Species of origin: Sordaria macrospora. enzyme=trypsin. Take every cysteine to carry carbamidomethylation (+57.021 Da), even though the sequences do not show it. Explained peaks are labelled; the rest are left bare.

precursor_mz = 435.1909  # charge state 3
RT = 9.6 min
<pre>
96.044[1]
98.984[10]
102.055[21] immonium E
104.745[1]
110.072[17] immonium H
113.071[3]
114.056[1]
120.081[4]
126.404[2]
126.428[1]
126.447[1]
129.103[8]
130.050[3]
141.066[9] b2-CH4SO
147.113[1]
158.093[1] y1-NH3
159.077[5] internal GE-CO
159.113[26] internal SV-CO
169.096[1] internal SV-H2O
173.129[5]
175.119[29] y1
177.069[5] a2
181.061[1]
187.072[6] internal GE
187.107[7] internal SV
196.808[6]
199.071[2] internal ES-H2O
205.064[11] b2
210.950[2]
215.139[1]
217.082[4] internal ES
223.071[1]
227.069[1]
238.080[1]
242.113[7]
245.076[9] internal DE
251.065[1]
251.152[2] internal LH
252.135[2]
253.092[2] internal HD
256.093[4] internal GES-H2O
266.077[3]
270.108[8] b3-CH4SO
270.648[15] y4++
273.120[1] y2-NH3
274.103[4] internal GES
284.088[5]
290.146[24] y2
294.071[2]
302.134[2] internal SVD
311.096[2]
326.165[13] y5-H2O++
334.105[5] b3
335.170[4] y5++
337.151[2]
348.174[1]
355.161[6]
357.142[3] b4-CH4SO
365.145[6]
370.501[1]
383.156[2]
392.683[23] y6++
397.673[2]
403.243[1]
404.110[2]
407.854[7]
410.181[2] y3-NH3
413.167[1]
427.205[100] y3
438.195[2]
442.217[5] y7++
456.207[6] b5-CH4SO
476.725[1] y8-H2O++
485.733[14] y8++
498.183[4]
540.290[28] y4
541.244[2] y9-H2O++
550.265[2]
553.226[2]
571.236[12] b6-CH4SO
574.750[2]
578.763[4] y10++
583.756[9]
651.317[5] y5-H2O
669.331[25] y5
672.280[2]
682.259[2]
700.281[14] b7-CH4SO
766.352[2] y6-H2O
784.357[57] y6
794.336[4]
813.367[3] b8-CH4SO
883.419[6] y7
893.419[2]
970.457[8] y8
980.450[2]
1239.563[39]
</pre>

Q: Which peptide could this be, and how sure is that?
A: {"M[Oxidation]GESVDELHDR": "99%"}

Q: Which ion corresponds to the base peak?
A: mz=427.205; ion=y3; description=the last 3 residues (HDR), charge 1+

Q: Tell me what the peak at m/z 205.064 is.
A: m/z 205.064, ion b2, the first 2 residues (MG), charge 1+.